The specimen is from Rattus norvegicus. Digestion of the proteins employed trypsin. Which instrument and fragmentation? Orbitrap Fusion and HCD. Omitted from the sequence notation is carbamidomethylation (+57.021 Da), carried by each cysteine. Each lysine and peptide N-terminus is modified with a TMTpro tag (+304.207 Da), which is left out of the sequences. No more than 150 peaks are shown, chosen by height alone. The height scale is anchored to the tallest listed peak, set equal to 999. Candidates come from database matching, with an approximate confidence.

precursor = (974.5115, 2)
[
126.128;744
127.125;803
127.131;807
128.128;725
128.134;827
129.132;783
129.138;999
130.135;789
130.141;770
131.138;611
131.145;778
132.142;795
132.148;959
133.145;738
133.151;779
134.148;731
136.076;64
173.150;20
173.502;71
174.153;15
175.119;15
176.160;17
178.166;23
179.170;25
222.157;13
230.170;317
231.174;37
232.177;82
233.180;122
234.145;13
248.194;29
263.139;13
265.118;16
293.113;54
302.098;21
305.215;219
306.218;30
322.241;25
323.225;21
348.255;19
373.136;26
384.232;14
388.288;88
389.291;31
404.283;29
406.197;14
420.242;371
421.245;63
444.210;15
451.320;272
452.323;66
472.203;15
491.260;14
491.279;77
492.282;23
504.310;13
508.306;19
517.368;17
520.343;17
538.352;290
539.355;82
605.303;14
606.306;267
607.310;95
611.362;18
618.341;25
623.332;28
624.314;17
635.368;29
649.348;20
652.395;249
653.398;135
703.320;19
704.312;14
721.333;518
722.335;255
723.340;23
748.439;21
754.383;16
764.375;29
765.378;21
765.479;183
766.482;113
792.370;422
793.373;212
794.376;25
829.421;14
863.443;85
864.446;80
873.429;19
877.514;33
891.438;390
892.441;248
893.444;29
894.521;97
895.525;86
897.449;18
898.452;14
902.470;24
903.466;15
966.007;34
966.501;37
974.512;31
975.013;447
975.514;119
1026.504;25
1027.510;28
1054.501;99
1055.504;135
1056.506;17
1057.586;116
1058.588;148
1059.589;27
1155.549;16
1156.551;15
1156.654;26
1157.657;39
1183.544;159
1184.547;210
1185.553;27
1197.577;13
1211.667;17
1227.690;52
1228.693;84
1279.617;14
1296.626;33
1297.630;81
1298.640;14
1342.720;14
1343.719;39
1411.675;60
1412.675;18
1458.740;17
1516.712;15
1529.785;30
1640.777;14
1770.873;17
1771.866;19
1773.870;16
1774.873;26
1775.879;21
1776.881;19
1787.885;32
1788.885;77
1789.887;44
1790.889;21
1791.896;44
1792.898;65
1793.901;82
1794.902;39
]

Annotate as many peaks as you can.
[(451.320, "y1 +K"), (538.352, "y2 +S"), (652.395, "y3 +N"), (765.479, "y4 +L"), (894.521, "y5 +E"), (1057.586, "y6 +Y"), (1156.654, "y7 +V"), (1227.690, "y8 +A"), (1342.720, "y9 +D"), (420.242, "b1 +D"), (491.279, "b2 +A"), (606.306, "b3 +D"), (721.333, "b4 +D"), (792.370, "b5 +A"), (891.438, "b6 +V"), (1054.501, "b7 +Y"), (1183.544, "b8 +E"), (1296.626, "b9 +L"), (520.343, "y2-H2O"), (635.368, "y3-NH3"), (703.320, "b4-H2O"), (873.429, "b6-H2O"), (764.375, "a5"), (863.443, "a6"), (1026.504, "a7"), (1155.549, "a8"), (966.007, "precursor-NH3^2"), (974.512, "precursor^2"), (263.139, "int(VY)"), (265.118, "int(YE-CO)"), (293.113, "int(YE)"), (302.098, "int(ADD)"), (373.136, "int(ADDA)"), (406.197, "int(YEL)"), (444.210, "int(ELNS)"), (136.076, "Imm-Y"), (305.215, "whole tag"), (126.128, "reporter ion"), (127.125, "reporter ion"), (127.131, "reporter ion"), (128.128, "reporter ion"), (128.134, "reporter ion"), (129.132, "reporter ion"), (129.138, "reporter ion"), (130.135, "reporter ion"), (130.141, "reporter ion"), (131.138, "reporter ion"), (131.145, "reporter ion"), (132.142, "reporter ion"), (132.148, "reporter ion"), (133.145, "reporter ion"), (133.151, "reporter ion"), (134.148, "reporter ion"), (306.218, "whole tag 13C"), (421.245, "b1 13C"), (452.323, "y1 13C"), (492.282, "b2 13C"), (539.355, "y2 13C"), (607.310, "b3 13C"), (653.398, "y3 13C"), (722.335, "b4 13C"), (723.340, "b4 13C2"), (765.378, "a5 13C"), (766.482, "y4 13C"), (793.373, "b5 13C"), (794.376, "b5 13C2"), (864.446, "a6 13C"), (892.441, "b6 13C"), (893.444, "b6 13C2"), (895.525, "y5 13C"), (966.501, "precursor-NH3^2 13C"), (1027.510, "a7 13C"), (1058.588, "y6 13C"), (1059.589, "y6 13C2"), (1156.551, "a8 13C"), (1184.547, "b8 13C"), (1185.553, "b8 13C2")]

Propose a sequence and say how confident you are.
DADDAVYELNSK [99%]

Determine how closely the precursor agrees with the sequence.
Since the calculated m/z is 974.5114, the error works out to +0.1 ppm.

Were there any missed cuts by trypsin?
Missed sites: 0.

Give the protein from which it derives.
Serine/arginine-rich splicing factor 6 (Srsf6, G3V6S8), residues 47 to 58.

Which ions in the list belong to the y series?
y1, y2, y3, y4, y5, y6, y7, y8 and y9.